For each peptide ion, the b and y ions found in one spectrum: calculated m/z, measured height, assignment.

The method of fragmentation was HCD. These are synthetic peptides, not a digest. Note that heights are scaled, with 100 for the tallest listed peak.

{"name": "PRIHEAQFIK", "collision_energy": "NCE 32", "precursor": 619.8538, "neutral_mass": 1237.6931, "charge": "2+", "peakList": [[147.113, 100, "y1"], [254.161, 16, "b2"], [260.197, 48, "y2"], [317.177, 9, "b5++"], [352.696, 11, "b6++"], [407.265, 16, "y3"], [416.725, 95, "b7++"], [490.259, 36, "b8++"], [504.304, 11, "b4"], [535.324, 11, "y4"], [546.801, 4, "b9++"], [606.361, 10, "y5"], [633.347, 17, "b5"], [704.384, 17, "b6"], [832.442, 30, "b7"], [979.511, 17, "b8"]]}

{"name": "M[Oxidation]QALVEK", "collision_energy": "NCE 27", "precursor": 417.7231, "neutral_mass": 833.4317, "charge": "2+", "peakList": [[147.113, 74, "y1"], [276.101, 38, "b2"], [276.155, 51, "y2"], [347.138, 28, "b3"], [375.224, 48, "y3"], [460.222, 10, "b4"], [488.308, 65, "y4"], [559.345, 100, "y5"], [687.404, 8, "y6"]]}

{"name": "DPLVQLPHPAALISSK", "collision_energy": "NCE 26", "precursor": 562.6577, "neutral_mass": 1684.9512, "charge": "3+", "peakList": [[147.113, 4, "y1"], [213.087, 23, "b2"], [234.145, 2, "y2"], [321.177, 4, "y3"], [326.171, 44, "b3"], [393.740, 15, "y8++"], [425.239, 18, "b4"], [434.261, 1, "y4"], [450.751, 3, "b8++"], [462.269, 8, "y9++"], [510.795, 34, "y10++"], [547.345, 1, "y5"], [553.298, 5, "b5"], [567.338, 21, "y11++"], [618.382, 2, "y6"], [626.856, 1, "b12++"], [631.367, 69, "y12++"], [666.382, 5, "b6"], [680.901, 100, "y13++"], [683.398, 1, "b13++"], [689.419, 2, "y7"], [737.443, 59, "y14++"], [763.435, 1, "b7"], [785.969, 2, "y15++"], [786.472, 26, "y8"], [900.494, 2, "b8"], [923.531, 3, "y9"], [1020.584, 26, "y10"], [1133.668, 3, "y11"], [1261.726, 1, "y12"]]}

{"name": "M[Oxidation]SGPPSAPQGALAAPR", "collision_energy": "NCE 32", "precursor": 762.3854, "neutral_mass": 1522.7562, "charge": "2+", "peakList": [[175.119, 2, "y1"], [235.075, 17, "b2"], [272.172, 12, "y2"], [292.096, 6, "b3"], [343.209, 8, "y3"], [389.149, 2, "b4"], [414.246, 6, "y4"], [440.754, 4, "y9++"], [476.272, 1, "y10++"], [486.202, 1, "b5"], [527.330, 5, "y5"], [568.315, 7, "y12++"], [573.234, 2, "b6"], [598.367, 2, "y6"], [616.841, 76, "y13++"], [644.271, 5, "b7"], [645.352, 3, "y14++"], [655.389, 8, "y7"], [783.447, 3, "y8"], [880.500, 100, "y9"], [951.537, 20, "y10"], [997.441, 1, "b11"], [1038.569, 14, "y11"], [1135.622, 39, "y12"], [1232.675, 18, "y13"], [1289.696, 7, "y14"], [1376.728, 3, "y15"]]}

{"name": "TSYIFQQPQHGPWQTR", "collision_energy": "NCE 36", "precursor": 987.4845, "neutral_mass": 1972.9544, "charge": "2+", "peakList": [[175.119, 8, "y1"], [189.087, 7, "b2"], [276.167, 8, "y2"], [352.150, 37, "b3"], [404.225, 2, "y3"], [465.234, 15, "b4"], [553.778, 3, "y9++"], [612.303, 2, "b5"], [687.357, 15, "y5"], [744.379, 43, "y6"], [755.371, 2, "y12++"], [881.438, 22, "y7"], [1009.496, 9, "y8"], [1106.549, 100, "y9"], [1234.608, 14, "y10"], [1362.666, 8, "y11"], [1509.735, 12, "y12"]]}

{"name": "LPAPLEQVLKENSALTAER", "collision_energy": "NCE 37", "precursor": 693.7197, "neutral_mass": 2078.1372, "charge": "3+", "peakList": [[175.119, 38, "y1"], [211.144, 100, "b2"], [282.181, 23, "b3"], [304.162, 5, "y2"], [375.199, 15, "y3"], [379.234, 10, "b4"], [476.246, 37, "y4"], [559.794, 17, "y10++"], [589.330, 41, "y5"], [616.336, 14, "y11++"], [621.361, 6, "b6"], [660.367, 36, "y6"], [665.870, 8, "y12++"], [710.396, 2, "b13++"], [729.899, 13, "y13++"], [747.400, 42, "y7"], [749.419, 9, "b7"], [794.420, 31, "y14++"], [848.488, 15, "b8"], [850.963, 25, "y15++"], [861.442, 68, "y8"], [899.489, 69, "y16++"], [935.007, 22, "y17++"], [961.572, 3, "b9"], [983.534, 6, "y18++"], [990.485, 99, "y9"], [1118.580, 77, "y10"], [1231.664, 74, "y11"], [1330.733, 24, "y12"], [1458.791, 14, "y13"], [1587.834, 8, "y14"], [1700.918, 3, "y15"]]}

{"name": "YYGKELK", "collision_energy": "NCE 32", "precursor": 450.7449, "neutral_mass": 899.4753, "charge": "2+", "peakList": [[147.113, 20, "y1"], [260.197, 27, "y2"], [287.682, 1, "y5++"], [327.134, 6, "b2"], [369.213, 14, "y6++"], [384.155, 2, "b3"], [389.239, 12, "y3"], [512.250, 2, "b4"], [517.334, 6, "y4"], [574.356, 100, "y5"], [641.293, 8, "b5"], [737.419, 70, "y6"], [754.377, 3, "b6"]]}

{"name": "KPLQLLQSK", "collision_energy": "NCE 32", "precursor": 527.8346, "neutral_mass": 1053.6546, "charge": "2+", "peakList": [[147.113, 14, "y1"], [226.155, 14, "b2"], [234.145, 35, "y2"], [290.694, 1, "b5++"], [339.239, 6, "b3"], [347.237, 1, "b6++"], [362.203, 13, "y3"], [411.266, 1, "b7++"], [415.261, 1, "y7++"], [454.782, 2, "b8++"], [463.787, 46, "y8++"], [467.298, 4, "b4"], [475.287, 17, "y4"], [580.382, 10, "b5"], [588.372, 22, "y5"], [693.466, 22, "b6"], [716.430, 31, "y6"], [821.524, 17, "b7"], [829.514, 37, "y7"], [908.556, 12, "b8"], [926.567, 100, "y8"]]}

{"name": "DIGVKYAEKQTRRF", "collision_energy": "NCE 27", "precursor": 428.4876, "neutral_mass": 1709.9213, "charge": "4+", "peakList": [[166.086, 1, "y1"], [229.118, 4, "b2"], [286.140, 1, "b3"], [345.861, 1, "y8+++"], [418.248, 3, "y6++"], [442.914, 13, "y10+++"], [475.937, 3, "y11+++"], [482.770, 2, "y7++"], [494.944, 100, "y12+++"], [518.288, 7, "y8++"], [532.639, 3, "y13+++"], [599.820, 22, "y9++"], [663.867, 13, "y10++"], [741.912, 1, "y12++"], [747.404, 1, "b7"]]}

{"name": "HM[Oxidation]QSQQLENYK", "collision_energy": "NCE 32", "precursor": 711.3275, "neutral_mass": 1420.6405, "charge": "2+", "peakList": [[147.113, 71, "y1"], [285.102, 100, "b2"], [310.176, 90, "y2"], [314.629, 6, "b5++"], [378.658, 27, "b6++"], [413.160, 17, "b3"], [424.219, 90, "y3"], [435.200, 16, "b7++"], [499.722, 4, "b8++"], [500.192, 14, "b4"], [553.262, 58, "y4"], [628.251, 28, "b5"], [638.275, 8, "b10++"], [642.798, 12, "y10++"], [666.346, 46, "y5"], [756.309, 65, "b6"], [794.404, 22, "y6"], [869.393, 38, "b7"], [922.463, 15, "y7"], [998.436, 38, "b8"], [1009.495, 64, "y8"], [1112.479, 39, "b9"], [1137.553, 83, "y9"], [1275.542, 8, "b10"], [1284.589, 24, "y10"]]}

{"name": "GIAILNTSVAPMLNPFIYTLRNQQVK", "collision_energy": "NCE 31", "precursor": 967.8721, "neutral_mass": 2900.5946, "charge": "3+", "peakList": [[147.113, 3, "y1"], [171.113, 22, "b2"], [242.150, 100, "b3"], [246.181, 4, "y2"], [355.234, 58, "b4"], [374.240, 3, "y3"], [468.318, 11, "b5"], [502.298, 2, "y4"], [575.322, 1, "y9++"], [616.341, 3, "y5"], [631.864, 1, "y10++"], [753.925, 13, "y12++"], [770.441, 2, "b8"], [772.442, 5, "y6"], [810.946, 11, "y13++"], [867.489, 8, "y14++"], [869.509, 2, "b9"], [885.526, 4, "y7"], [933.009, 2, "y15++"], [940.546, 1, "b10"], [981.535, 87, "y16++"], [986.574, 8, "y8"], [1017.054, 54, "y17++"], [1066.588, 18, "y18++"], [1110.104, 25, "y19++"], [1149.637, 18, "y9"], [1160.628, 19, "y20++"], [1217.649, 25, "y21++"], [1262.722, 5, "y10"], [1274.191, 15, "y22++"], [1330.733, 1, "y23++"], [1409.790, 3, "y11"], [1506.843, 31, "y12"], [1620.886, 11, "y13"], [1733.970, 2, "y14"], [1962.063, 6, "y16"]]}

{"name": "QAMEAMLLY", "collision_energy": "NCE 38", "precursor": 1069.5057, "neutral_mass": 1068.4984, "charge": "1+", "peakList": [[200.103, 79, "b2"], [295.165, 8, "y2"], [331.143, 100, "b3"], [460.186, 38, "b4"], [531.223, 56, "b5"], [662.264, 10, "b6"], [739.370, 1, "y6"], [775.348, 2, "b7"], [870.410, 1, "y7"]]}

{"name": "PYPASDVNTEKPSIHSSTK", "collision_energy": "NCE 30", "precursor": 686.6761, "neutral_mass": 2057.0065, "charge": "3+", "peakList": [[147.113, 5, "y1"], [261.123, 26, "b2"], [335.193, 3, "y3"], [358.176, 2, "b3"], [422.225, 5, "y4"], [428.730, 2, "y8++"], [492.777, 3, "y9++"], [559.283, 4, "y5"], [650.314, 3, "b12++"], [714.378, 5, "y13++"], [815.408, 15, "y15++"], [844.384, 3, "b8"], [850.926, 13, "y16++"], [856.452, 20, "y8"], [899.453, 100, "y17++"], [980.984, 4, "y18++"], [984.547, 4, "y9"], [1113.590, 3, "y10"], [1214.638, 3, "y11"], [1328.680, 2, "y12"]]}